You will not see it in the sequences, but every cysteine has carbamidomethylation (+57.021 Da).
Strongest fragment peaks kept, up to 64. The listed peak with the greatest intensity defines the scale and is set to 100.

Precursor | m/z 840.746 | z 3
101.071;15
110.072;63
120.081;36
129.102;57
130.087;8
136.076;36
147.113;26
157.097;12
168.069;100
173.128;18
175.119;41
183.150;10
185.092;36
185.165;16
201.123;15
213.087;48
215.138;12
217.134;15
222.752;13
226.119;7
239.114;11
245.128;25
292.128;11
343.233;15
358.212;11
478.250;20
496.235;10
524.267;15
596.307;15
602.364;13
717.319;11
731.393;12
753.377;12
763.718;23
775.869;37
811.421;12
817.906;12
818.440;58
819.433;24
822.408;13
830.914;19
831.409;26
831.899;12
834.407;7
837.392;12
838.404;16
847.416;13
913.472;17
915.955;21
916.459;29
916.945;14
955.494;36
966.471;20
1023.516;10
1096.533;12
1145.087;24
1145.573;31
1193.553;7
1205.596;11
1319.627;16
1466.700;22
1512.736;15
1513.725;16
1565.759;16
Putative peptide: [Carbamyl]-TSPFLTHQVFNSYHSETNIVR
ID confidence: firm, 99%
Monoisotopic mass: 2519.2193 Da; Cleavages seen: 13 of 20; Source protein: Glycine dehydrogenase (decarboxylating), mitochondrial (GLDC, P23378); Position in protein: 516-536; Taxon: Homo sapiens; Observed mass: 2519.216 Da; Residues whose order the peaks leave open: T1-S2, F4-L5, Q8-V9, S12-Y13, T17-V20
Fragment matches: imm. Q (101.071) | imm. H (110.072) | imm. F (120.081) | imm. Y (136.076) | y1 (175.119) | internal PFL (358.212) | y8²⁺ (478.250) | y5 (602.364) | y6 (731.393) | y19³⁺ (763.718) | y7 (818.440) | y14-H2O²⁺ (838.404) | y14²⁺ (847.416) | y15²⁺ (915.955) | y15²⁺+i (916.459) | y8 (955.494) | y16²⁺ (966.471) | y18²⁺ (1096.533) | y19²⁺ (1145.087) | y10 (1205.596) | y11 (1319.627) | y12 (1466.700) | b13 (1565.759)

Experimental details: Taxonomy: Homo sapiens. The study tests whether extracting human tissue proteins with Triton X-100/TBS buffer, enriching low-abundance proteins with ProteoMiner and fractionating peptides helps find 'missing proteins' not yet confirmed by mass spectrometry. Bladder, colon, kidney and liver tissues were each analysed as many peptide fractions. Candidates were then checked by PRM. Sample conditions: material: liver tissue; method: LC-MS/MS, Q Exactive HF. The protein sample was treated with trypsin for digestion. These are HCD spectra.